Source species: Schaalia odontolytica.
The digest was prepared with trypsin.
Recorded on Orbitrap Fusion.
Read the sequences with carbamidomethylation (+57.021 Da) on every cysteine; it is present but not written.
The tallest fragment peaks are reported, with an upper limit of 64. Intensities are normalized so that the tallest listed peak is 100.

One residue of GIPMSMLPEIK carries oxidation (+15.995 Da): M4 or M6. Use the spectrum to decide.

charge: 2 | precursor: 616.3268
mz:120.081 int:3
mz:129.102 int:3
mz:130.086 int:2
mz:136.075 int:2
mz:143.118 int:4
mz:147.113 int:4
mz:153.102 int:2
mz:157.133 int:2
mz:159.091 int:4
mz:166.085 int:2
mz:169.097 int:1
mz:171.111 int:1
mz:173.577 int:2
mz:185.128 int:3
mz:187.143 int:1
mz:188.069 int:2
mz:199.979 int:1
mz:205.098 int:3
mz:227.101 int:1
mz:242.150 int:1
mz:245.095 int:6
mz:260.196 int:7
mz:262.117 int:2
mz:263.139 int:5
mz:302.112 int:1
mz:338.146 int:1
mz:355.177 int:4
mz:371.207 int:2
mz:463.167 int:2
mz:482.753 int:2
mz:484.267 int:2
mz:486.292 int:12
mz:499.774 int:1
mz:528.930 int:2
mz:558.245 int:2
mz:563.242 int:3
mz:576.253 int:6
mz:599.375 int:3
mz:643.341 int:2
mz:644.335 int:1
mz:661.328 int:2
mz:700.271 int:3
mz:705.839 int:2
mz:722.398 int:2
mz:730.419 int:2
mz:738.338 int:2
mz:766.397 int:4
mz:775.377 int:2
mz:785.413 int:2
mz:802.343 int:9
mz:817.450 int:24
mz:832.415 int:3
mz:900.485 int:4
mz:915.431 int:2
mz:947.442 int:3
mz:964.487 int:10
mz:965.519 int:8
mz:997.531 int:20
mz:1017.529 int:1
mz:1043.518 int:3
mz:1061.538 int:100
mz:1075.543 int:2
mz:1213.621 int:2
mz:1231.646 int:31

What is seen for y6 at 730.419 and y7 at 817.450 fits M4 and does not fit M6. GIPM(ox)SMLPEIK, modified at M4.

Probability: 99%
What each peak is:
129.102 y1-H2O
130.086 y1-NH3
143.118 a2
147.113 y1
153.102 b2-H2O
171.111 b2
227.101 int. PE
245.095 int. PM(ox)
260.196 y2
463.167 int. PM(ox)SM
482.753 y8++
486.292 y4
576.253 int. PM(ox)SML
599.375 y5
730.419 y6
817.450 y7
900.485 y8-CH4SO
964.487 y8
1043.518 y9-H2O
1061.538 y9
1231.646 precursor